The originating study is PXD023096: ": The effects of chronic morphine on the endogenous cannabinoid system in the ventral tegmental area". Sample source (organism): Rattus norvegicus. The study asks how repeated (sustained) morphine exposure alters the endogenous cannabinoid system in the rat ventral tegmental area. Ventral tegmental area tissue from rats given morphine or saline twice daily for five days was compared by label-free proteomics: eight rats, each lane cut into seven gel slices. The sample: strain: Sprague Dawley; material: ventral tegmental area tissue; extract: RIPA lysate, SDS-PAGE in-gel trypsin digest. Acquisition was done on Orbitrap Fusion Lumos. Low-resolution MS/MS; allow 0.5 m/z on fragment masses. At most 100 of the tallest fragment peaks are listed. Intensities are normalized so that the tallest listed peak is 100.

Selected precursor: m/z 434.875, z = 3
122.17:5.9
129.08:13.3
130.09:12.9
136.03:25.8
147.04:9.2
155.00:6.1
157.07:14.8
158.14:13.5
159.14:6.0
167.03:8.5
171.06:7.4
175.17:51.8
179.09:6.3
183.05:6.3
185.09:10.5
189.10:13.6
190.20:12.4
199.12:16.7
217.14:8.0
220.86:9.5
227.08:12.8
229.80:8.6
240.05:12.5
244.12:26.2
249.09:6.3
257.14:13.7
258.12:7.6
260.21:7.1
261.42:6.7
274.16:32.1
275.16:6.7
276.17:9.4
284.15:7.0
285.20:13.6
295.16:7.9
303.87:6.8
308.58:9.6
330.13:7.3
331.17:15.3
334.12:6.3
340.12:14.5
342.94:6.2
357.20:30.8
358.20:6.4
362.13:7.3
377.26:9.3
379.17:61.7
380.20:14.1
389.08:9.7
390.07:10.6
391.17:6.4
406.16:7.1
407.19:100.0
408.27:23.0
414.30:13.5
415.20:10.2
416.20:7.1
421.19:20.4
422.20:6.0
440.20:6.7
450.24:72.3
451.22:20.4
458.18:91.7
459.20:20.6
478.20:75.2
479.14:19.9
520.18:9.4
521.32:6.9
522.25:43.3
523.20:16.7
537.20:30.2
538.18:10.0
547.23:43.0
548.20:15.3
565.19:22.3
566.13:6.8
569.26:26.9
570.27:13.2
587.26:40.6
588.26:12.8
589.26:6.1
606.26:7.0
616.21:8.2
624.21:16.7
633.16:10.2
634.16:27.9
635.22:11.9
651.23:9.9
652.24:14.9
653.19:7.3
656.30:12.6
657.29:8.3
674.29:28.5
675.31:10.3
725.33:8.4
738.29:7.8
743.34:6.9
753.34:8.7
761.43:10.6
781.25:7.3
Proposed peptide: RSYASSETM(ox)VR
Est. probability: 0.99
Other contenders: nothing close
Calculated monoisotopic mass: 1301.6034 Da
Share of listed intensity explained: 44%
Backbone bonds with an ion: 9 of 10
Protein: Glial fibrillary acidic protein (Gfap, P47819)
Marked peaks: [(129.08, "a1"), (136.03, "immonium Y"), (157.07, "y1-H2O"), (175.17, "y1"), (227.08, "b2-NH3"), (244.12, "b2"), (257.14, "y2-NH3"), (274.16, "y2"), (379.17, "a3"), (407.19, "b3"), (408.27, "b3 13C"), (421.19, "y3"), (422.20, "y3 13C"), (450.24, "a4"), (478.20, "b4"), (479.14, "b4 13C"), (522.25, "y4"), (523.20, "y4 13C"), (547.23, "b5-H2O"), (548.20, "b5-H2O 13C"), (651.23, "y5"), (652.24, "b6"), (653.19, "b6 13C"), (738.29, "y6"), (781.25, "b7")]